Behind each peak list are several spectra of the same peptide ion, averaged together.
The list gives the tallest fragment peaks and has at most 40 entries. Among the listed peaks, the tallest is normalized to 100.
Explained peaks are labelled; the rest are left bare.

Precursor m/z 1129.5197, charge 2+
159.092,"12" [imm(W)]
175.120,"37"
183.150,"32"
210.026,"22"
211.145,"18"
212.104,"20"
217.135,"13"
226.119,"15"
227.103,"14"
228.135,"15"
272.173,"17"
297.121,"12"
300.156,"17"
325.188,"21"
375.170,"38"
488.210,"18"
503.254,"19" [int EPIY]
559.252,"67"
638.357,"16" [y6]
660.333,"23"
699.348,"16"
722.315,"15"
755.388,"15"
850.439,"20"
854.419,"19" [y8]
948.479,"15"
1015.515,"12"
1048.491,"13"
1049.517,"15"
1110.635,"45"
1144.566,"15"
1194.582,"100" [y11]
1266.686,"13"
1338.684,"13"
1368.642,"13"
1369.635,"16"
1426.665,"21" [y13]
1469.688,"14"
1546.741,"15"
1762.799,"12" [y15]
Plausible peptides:
- GVEPIYE[+43.9898]TMPGWSESTFGVK | 0.80
- GVE[+43.9898]PIYETMPGWSESTFGVK | 0.10

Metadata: The sample was taken from Escherichia coli. Frag. method: HCD.